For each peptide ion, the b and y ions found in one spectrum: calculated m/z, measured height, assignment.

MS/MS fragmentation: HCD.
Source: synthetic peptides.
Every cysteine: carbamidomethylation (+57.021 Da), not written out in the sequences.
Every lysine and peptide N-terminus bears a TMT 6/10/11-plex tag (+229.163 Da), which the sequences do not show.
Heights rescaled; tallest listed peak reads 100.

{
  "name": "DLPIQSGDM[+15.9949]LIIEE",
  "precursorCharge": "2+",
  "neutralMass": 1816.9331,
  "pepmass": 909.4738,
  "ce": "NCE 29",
  "mzs": [148.060,277.103,345.197,390.187,458.281,503.271,555.334,668.418,796.477,883.509,940.530,1055.557,1202.592,1315.677,1428.761,1541.845],
  "intensities": [5,19,16,24,52,5,3,84,100,28,10,34,38,48,34,10],
  "label": ["y1","y2","b1","y3","b2","y4","b3","b4","b5","b6","b7","b8","b9","b10","b11","b12"]
}

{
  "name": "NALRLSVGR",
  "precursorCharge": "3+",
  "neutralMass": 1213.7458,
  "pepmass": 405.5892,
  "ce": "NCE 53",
  "mzs": [175.119,232.140,331.209,342.721,344.213,415.250,418.241,528.334,531.325],
  "intensities": [42,15,9,9,100,60,22,11,13],
  "label": ["y1","y2","y3","b4²⁺","b1","b2","y4","b3","y5"]
}

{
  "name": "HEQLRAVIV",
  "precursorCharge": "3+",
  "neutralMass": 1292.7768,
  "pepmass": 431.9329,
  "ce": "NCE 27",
  "mzs": [118.086,231.170,312.669,367.229,447.261,482.780,496.272,532.314,588.856,670.461],
  "intensities": [12,3,2,3,2,9,1,100,53,1],
  "label": ["y1","y2","b3²⁺","b1","b5²⁺","b6²⁺","b2","b7²⁺","b8²⁺","y6"]
}

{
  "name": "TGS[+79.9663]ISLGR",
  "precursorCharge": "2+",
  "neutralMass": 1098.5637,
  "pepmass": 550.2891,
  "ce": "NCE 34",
  "mzs": [175.119,232.140,331.218,345.224,388.239,432.257,545.341],
  "intensities": [100,21,18,18,10,24,41],
  "label": ["y1","y2","b1","y3","b2","y4","y5"]
}

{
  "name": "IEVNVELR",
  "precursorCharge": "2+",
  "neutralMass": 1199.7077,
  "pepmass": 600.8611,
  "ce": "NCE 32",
  "mzs": [175.119,288.203,343.254,417.246,472.297,571.365,630.357,685.408,729.425,784.477,858.468,913.519,1026.603],
  "intensities": [53,84,17,2,23,14,7,39,17,34,29,100,23],
  "label": ["y1","y2","b1","y3","b2","b3","y5","b4","y6","b5","y7","b6","b7"]
}

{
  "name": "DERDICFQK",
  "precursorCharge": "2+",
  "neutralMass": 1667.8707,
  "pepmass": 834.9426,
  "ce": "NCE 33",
  "mzs": [345.197,376.276,474.240,504.334,598.326,630.341,651.403,662.848,745.368,811.433,924.517,1039.544,1293.609,1324.688],
  "intensities": [4,10,2,4,12,3,3,100,7,4,7,3,2,1],
  "label": ["b1","y1","b2","y2","y7²⁺","b3","y3","y8²⁺","b4","y4","y5","y6","b8","y8"]
}

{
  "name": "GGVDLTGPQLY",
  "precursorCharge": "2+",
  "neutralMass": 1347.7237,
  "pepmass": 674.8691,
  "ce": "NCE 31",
  "mzs": [182.081,295.165,443.282,520.277,558.308,671.393,772.440,829.462,926.514,1054.573],
  "intensities": [7,9,4,4,26,31,72,100,1,39],
  "label": ["y1","y2","b3","y4","b4","b5","b6","b7","b8","b9"]
}

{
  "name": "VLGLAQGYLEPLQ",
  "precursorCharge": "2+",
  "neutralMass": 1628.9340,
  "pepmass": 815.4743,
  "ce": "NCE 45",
  "mzs": [147.076,260.160,329.239,357.213,442.323,499.344,612.428,683.465,811.524,868.545,1031.609,1144.693],
  "intensities": [88,40,68,19,39,100,87,51,30,50,9,3],
  "label": ["y1","y2","b1","y3","b2","b3","b4","b5","b6","b7","b8","b9"]
}

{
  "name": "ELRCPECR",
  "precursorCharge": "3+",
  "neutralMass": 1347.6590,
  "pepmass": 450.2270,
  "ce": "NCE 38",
  "mzs": [175.119,281.126,314.703,335.150,359.213,394.718,443.244,464.192,472.297,495.734,507.766,561.245,721.276],
  "intensities": [89,14,61,92,63,43,9,22,40,82,63,100,33],
  "label": ["y1","y4²⁺","b3²⁺","y2","b1","b4²⁺","b5²⁺","y3","b2","y7²⁺","b6²⁺","y4","y5"]
}

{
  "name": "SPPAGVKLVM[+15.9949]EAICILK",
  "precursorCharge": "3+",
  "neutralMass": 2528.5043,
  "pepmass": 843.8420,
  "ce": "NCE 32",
  "mzs": [317.202,376.276,489.360,548.350,582.345,602.444,604.892,654.426,727.944,738.435,762.474,792.465,827.984,875.559,884.526,946.596,964.541,1021.083,1058.635,1077.625,1107.162,1222.674],
  "intensities": [100,88,59,24,6,29,35,47,12,47,59,18,24,29,18,24,18,12,12,12,47,12],
  "label": ["b1","y1","y2","b7²⁺","b4","y3","b8²⁺","b9²⁺","b10²⁺","b6","y4","b11²⁺","b12²⁺","y5","b13²⁺","y6","b14²⁺","b15²⁺","y15²⁺","b16²⁺","y16²⁺","y8"]
}

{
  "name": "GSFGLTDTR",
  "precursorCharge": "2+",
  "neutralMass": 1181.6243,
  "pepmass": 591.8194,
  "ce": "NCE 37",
  "mzs": [175.119,276.167,287.192,374.224,521.292,578.314,662.347,691.398,792.445,809.415,896.447,907.472],
  "intensities": [12,100,4,7,5,16,2,9,4,1,1,30],
  "label": ["y1","y2","b1","b2","b3","b4","y6","b5","b6","y7","y8","b7"]
}